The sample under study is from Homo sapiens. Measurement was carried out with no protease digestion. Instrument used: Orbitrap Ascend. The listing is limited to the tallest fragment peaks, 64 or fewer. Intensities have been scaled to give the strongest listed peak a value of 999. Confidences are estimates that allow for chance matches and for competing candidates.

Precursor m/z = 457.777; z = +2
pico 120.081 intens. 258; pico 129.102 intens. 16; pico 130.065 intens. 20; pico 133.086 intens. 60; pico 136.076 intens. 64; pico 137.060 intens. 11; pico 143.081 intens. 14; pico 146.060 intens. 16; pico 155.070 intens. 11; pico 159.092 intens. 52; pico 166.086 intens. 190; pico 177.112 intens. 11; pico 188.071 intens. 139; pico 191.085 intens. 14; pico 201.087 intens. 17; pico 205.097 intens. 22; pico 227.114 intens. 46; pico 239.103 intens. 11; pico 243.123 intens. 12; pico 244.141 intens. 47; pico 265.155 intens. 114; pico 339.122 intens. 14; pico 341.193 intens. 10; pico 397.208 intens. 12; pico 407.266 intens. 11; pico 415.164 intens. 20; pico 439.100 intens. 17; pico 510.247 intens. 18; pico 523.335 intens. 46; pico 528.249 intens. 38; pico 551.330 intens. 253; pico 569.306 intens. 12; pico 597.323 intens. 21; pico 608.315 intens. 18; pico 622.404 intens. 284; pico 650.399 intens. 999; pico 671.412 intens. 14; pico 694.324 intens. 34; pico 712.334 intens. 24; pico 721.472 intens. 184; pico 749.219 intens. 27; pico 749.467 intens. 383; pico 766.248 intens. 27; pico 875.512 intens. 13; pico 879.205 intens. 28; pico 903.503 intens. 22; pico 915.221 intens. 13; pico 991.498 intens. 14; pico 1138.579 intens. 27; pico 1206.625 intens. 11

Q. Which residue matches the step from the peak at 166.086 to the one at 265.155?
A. A residue mass of 99.068, that of valine (V), matches the observed gap of 99.069.

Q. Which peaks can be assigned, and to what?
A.
- y1 +F, 166.086
- y2 +V, 265.155
- y6, 671.412
- b2 +SR, 244.141
- b3 +P, 341.193
- b5 +PL, 551.330
- b6 +V, 650.399
- b7 +V, 749.467
- b2-NH3, 227.114
- a5, 523.335
- a6, 622.404
- a7, 721.472
- internal PPLV, 407.266
- imm F, 120.081

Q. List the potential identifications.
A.
  SRPPLVVF [98%]

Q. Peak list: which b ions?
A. b2, b3, b5, b6 and b7.

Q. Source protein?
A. Transmembrane protein 248 (TMEM248, Q9NWD8), residues 16 to 23.

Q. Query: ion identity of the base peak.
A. The peak at m/z 650.399 comes from b6, that is, the first 6 residues (SRPPLV), charge 1+.

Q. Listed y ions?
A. y1, y2 and y6.